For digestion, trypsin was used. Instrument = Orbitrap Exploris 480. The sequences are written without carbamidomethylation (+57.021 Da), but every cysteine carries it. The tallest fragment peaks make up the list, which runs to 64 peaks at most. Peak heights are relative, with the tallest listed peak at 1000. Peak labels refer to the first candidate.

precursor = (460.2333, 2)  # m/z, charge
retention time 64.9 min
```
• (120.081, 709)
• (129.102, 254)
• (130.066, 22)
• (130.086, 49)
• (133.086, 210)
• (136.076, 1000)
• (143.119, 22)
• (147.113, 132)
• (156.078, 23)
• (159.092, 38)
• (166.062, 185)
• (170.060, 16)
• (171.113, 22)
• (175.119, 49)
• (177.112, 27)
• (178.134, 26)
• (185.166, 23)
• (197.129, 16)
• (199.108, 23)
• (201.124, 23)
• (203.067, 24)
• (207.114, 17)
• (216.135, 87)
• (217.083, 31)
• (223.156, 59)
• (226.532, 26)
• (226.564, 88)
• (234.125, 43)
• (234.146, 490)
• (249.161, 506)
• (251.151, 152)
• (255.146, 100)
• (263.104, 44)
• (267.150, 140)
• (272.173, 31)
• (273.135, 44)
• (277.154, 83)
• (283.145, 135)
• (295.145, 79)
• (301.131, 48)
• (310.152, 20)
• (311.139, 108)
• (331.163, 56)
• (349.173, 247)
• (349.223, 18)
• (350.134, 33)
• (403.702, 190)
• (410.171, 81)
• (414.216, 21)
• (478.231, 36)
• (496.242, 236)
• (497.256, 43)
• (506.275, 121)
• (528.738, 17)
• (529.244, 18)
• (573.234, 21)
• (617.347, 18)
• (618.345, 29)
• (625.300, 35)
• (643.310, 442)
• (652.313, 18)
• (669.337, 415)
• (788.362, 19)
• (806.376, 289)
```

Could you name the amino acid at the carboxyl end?
K, that is, lysine.

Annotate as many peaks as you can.
  147.11 y1
  234.15 y2
  349.17 y3
  496.24 y4
  643.31 y5
  806.38 y6
  277.15 b2
  129.10 y1-18
  130.09 y1-17
  216.14 y2-18
  331.16 y3-18
  478.23 y4-18
  625.30 y5-18
  788.36 y6-18
  249.16 a2
  203.07 internal-DS
  263.10 internal-FD
  267.15 internal-FF-28
  283.15 internal-YF-28
  295.15 internal-FF
  311.14 internal-YF
  350.13 internal-FDS
  410.17 internal-FFD
  573.23 internal-YFFD
  120.08 imm(F)
  136.08 imm(Y)

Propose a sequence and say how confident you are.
{"IYFFDSK": "99%"}

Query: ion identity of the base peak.
The peak at m/z 136.076 comes from imm(Y), that is, the immonium ion of tyrosine.

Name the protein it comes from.
Phosphohydrolase (Ferpe_1640, H9UDV5), residues 462 to 468.

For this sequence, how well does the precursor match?
Calculation gives m/z 460.2316, hence an error of +3.6 ppm.